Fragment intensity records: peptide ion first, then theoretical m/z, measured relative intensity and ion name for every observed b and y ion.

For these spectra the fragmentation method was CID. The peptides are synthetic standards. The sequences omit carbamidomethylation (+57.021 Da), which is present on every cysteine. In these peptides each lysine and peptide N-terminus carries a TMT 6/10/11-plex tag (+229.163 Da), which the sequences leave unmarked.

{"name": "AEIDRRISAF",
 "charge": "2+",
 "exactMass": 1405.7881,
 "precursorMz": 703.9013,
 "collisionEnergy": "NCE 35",
 "peakList": [[301.207, 3, "b1"], [375.224, 2, "y6^2"], [430.250, 10, "b2"], [432.738, 2, "y7^2"], [485.785, 4, "b6^2"], [489.280, 4, "y8^2"], [542.327, 3, "b7^2"], [543.334, 5, "b3"], [553.801, 1, "y9^2"], [585.843, 3, "b8^2"], [593.341, 14, "y5"], [621.362, 28, "b9^2"], [658.361, 100, "b4"], [749.442, 80, "y6"], [814.462, 5, "b5"], [864.469, 1, "y7"], [977.553, 4, "y8"]]}

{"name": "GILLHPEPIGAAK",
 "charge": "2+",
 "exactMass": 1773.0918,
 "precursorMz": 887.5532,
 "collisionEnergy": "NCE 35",
 "peakList": [[287.192, 3, "b1"], [376.276, 5, "y1"], [400.276, 12, "b2"], [447.313, 5, "y2"], [513.360, 29, "b3"], [518.350, 2, "y3"], [574.835, 1, "y9^2"], [575.371, 10, "y4"], [626.444, 50, "b4"], [628.882, 1, "b10^2"], [687.919, 2, "y11^2"], [688.456, 2, "y5"], [744.461, 1, "y12^2"], [763.503, 59, "b5"], [785.508, 39, "y6"], [860.556, 1, "b6"], [914.551, 6, "y7"], [989.598, 13, "b7"], [1011.604, 100, "y8"], [1148.662, 20, "y9"], [1199.735, 3, "b9"], [1261.747, 6, "y10"], [1327.794, 2, "b11"], [1374.831, 3, "y11"], [1398.831, 3, "b12"]]}

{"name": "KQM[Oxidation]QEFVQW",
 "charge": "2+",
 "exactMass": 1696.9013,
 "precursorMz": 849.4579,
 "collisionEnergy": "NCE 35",
 "peakList": [[333.156, 4, "y2"], [560.315, 17, "b5^2"], [587.428, 8, "b1"], [633.849, 38, "b6^2"], [683.384, 50, "b7^2"], [715.487, 71, "b2"], [747.413, 100, "b8^2"], [1119.623, 4, "b5"], [1266.692, 8, "b6"], [1365.760, 17, "b7"]]}

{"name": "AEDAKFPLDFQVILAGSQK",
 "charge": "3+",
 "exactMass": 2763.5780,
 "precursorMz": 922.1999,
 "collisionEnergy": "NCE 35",
 "peakList": [[376.276, 13, "y1"], [430.250, 3, "b2"], [473.300, 6, "y7^2"], [487.290, 6, "b5^2"], [504.334, 7, "y2"], [545.277, 21, "b3"], [560.824, 6, "b6^2"], [586.864, 1, "y9^2"], [591.366, 55, "y3"], [609.350, 3, "b7^2"], [616.314, 1, "b4"], [648.388, 37, "y4"], [660.398, 3, "y10^2"], [665.892, 7, "b8^2"], [717.911, 3, "y11^2"], [719.425, 42, "y5"], [723.406, 100, "b9^2"], [774.453, 4, "y12^2"], [796.940, 13, "b10^2"], [822.980, 3, "y13^2"], [832.509, 30, "y6"], [860.969, 67, "b11^2"], [896.514, 6, "y14^2"], [910.503, 27, "b12^2"], [945.593, 19, "y7"], [967.045, 69, "b13^2"], [973.572, 15, "b5"], [1023.587, 46, "b14^2"], [1044.661, 10, "y8"], [1059.106, 37, "b15^2"], [1087.617, 9, "b16^2"], [1110.661, 25, "y16^2"], [1120.640, 21, "b6"], [1131.133, 1, "b17^2"], [1168.175, 4, "y17^2"], [1172.720, 4, "y9"], [1195.162, 4, "b18^2"], [1217.693, 1, "b7"], [1232.696, 3, "y18^2"], [1319.788, 19, "y10"], [1434.815, 1, "y11"], [1445.804, 3, "b9"], [1644.952, 3, "y13"]]}

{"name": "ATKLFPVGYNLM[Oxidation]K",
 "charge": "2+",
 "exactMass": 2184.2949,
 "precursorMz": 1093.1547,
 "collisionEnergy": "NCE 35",
 "peakList": [[376.276, 12, "y1"], [402.255, 1, "b2"], [523.311, 4, "y2"], [636.395, 2, "y3"], [713.902, 1, "y10^2"], [718.439, 1, "b9^2"], [750.438, 6, "y4"], [759.513, 21, "b3"], [775.461, 4, "b10^2"], [832.003, 3, "b11^2"], [872.597, 40, "b4"], [892.531, 4, "y11^2"], [905.521, 3, "b12^2"], [913.501, 2, "y5"], [943.055, 16, "y12^2"], [970.523, 17, "y6"], [1019.665, 100, "b5"], [1069.591, 9, "y7"], [1116.718, 3, "b6"], [1166.644, 52, "y8"], [1215.786, 25, "b7"], [1272.808, 6, "b8"], [1313.713, 26, "y9"], [1426.797, 10, "y10"], [1435.871, 7, "b9"], [1549.914, 8, "b10"], [1662.998, 11, "b11"], [1784.054, 1, "y11"], [1810.034, 6, "b12"], [1885.102, 2, "y12"]]}

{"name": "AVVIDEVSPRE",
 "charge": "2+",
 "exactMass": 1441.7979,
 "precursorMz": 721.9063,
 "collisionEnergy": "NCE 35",
 "peakList": [[301.207, 27, "b1"], [400.276, 41, "b2"], [401.214, 10, "y3"], [472.738, 2, "y8^2"], [488.246, 12, "y4"], [499.344, 49, "b3"], [571.806, 5, "y10^2"], [587.315, 100, "y5"], [612.428, 34, "b4"], [648.380, 29, "b10^2"], [716.357, 14, "y6"], [727.455, 69, "b5"], [831.384, 23, "y7"], [856.498, 57, "b6"], [944.468, 27, "y8"], [955.566, 28, "b7"], [1042.598, 32, "b8"], [1043.537, 43, "y9"], [1139.651, 3, "b9"], [1142.605, 31, "y10"]]}

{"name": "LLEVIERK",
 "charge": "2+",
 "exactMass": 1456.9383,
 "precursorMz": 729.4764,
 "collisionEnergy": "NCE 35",
 "peakList": [[343.254, 45, "b1"], [376.276, 97, "y1"], [437.290, 29, "y5^2"], [456.338, 34, "b2"], [501.811, 1, "y6^2"], [532.377, 100, "y2"], [541.842, 11, "b7^2"], [558.353, 12, "y7^2"], [585.381, 76, "b3"], [661.419, 12, "y3"], [684.449, 38, "b4"], [774.503, 25, "y4"], [797.533, 25, "b5"], [873.572, 59, "y5"], [926.576, 88, "b6"], [1002.615, 48, "y6"], [1082.677, 65, "b7"], [1115.699, 68, "y7"]]}

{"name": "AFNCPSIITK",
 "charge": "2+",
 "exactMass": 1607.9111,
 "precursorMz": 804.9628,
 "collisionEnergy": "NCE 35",
 "peakList": [[376.276, 67, "y1"], [477.323, 33, "y2"], [590.407, 33, "y3"], [703.492, 33, "y4"], [722.349, 67, "b4"], [887.576, 100, "y6"]]}

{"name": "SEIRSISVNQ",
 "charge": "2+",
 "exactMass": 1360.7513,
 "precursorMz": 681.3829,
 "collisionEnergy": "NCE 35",
 "peakList": [[261.119, 6, "y2"], [317.202, 5, "b1"], [360.188, 2, "y3"], [401.735, 5, "b5^2"], [402.222, 10, "y7^2"], [446.245, 23, "b2"], [447.220, 7, "y4"], [458.277, 5, "b6^2"], [501.793, 7, "b7^2"], [523.285, 2, "y9^2"], [551.327, 31, "b8^2"], [559.329, 14, "b3"], [560.304, 13, "y5"], [608.348, 100, "b9^2"], [647.336, 4, "y6"], [715.430, 4, "b4"], [802.462, 2, "b5"], [803.437, 5, "y7"], [915.546, 6, "b6"], [916.521, 27, "y8"], [1002.578, 4, "b7"], [1045.564, 4, "y9"], [1101.646, 9, "b8"], [1215.689, 8, "b9"]]}

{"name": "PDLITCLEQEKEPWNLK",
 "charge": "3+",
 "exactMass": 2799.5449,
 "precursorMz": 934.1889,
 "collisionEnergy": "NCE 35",
 "peakList": [[376.276, 19, "y1"], [442.250, 51, "b2"], [443.771, 7, "y5^2"], [489.360, 9, "y2"], [555.334, 13, "b3"], [603.403, 14, "y3"], [668.418, 18, "b4"], [686.921, 21, "y7^2"], [751.443, 9, "y8^2"], [769.466, 12, "b5"], [789.482, 7, "y4"], [815.472, 27, "y9^2"], [879.993, 29, "y10^2"], [886.535, 95, "y5"], [893.495, 53, "b11^2"], [936.535, 1, "y11^2"], [958.016, 100, "b12^2"], [1006.542, 6, "b13^2"], [1015.577, 19, "y6"], [1016.551, 13, "y12^2"], [1042.580, 7, "b7"], [1067.074, 24, "y13^2"], [1099.582, 12, "b14^2"], [1123.616, 16, "y14^2"], [1156.604, 27, "b15^2"], [1171.623, 27, "b8"], [1180.158, 89, "y15^2"], [1213.146, 22, "b16^2"], [1237.672, 6, "y16^2"], [1299.682, 5, "b9"], [1372.835, 8, "y7"], [1428.724, 13, "b10"], [1501.878, 1, "y8"], [1629.937, 2, "y9"], [1758.979, 5, "y10"], [1785.982, 1, "b11"], [1872.063, 2, "y11"], [1915.025, 4, "b12"]]}